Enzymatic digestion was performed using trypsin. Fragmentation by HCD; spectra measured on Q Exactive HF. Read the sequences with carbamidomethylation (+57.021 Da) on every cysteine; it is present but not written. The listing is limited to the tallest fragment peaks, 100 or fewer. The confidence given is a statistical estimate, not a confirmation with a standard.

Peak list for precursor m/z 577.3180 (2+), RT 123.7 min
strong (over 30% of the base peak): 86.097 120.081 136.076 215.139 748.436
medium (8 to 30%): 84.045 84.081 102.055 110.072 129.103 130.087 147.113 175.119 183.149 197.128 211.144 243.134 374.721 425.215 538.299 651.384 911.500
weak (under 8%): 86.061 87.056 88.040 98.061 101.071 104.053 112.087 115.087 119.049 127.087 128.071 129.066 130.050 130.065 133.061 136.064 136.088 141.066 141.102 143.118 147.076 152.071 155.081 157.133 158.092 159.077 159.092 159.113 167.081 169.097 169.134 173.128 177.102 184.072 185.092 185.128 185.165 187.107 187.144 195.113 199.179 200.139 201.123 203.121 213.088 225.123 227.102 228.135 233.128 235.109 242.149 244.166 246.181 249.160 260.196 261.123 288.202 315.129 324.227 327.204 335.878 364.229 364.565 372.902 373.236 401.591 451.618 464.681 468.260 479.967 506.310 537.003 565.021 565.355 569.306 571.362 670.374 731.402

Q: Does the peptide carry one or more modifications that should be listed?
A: No, none to report.

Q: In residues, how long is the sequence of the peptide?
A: 9 residues.

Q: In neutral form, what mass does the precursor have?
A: With 1.00728 as the proton mass, (m/z − 1.00728) × 2 = 1152.621 Da.

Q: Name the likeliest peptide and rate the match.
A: ELYPLLSYR 99%

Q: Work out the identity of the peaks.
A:
136.076 → immonium Y
86.097 → immonium L/I
748.436 → y6
215.139 → a2
243.134 → b2
175.119 → y1
538.299 → y4
183.149 → internal-PL-28
374.721 → y6^2
651.384 → y5
211.144 → internal-PL
84.045 → immonium E-18
425.215 → y3
911.500 → y7
102.055 → a1
225.123 → b2-18
201.123 → internal-LS
261.123 → internal-YP
112.087 → immonium R-17
324.227 → internal-PLL
173.128 → internal-LS-28
233.128 → internal-YP-28
158.092 → y1-17

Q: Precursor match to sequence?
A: m/z (calc) = 577.3162; error = +3.1 ppm.